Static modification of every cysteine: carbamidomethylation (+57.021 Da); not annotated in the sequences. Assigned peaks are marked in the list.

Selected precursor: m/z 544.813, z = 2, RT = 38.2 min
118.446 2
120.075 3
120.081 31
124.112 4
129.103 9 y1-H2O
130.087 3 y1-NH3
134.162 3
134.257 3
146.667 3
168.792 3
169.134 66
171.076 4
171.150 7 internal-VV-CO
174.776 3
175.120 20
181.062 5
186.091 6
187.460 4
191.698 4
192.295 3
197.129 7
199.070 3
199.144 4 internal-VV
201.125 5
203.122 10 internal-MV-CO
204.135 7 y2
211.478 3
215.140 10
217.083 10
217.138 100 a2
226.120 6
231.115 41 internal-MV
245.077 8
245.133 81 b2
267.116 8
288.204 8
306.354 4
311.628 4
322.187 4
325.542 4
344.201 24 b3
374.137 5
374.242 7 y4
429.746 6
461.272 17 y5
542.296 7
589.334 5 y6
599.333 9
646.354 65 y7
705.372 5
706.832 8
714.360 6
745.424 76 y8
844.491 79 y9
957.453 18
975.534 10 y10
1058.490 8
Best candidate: IMVVGQSGLGK
Chance of being right: 99%
Elemental formula: C47H85N13O14S; Backbone bonds with an ion: 8 of 10; Observed mass: 1087.611 Da; Order not shown by the fragments: G8-L9, G10-K11

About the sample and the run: Sample: Homo sapiens. Fragmentation technique: HCD.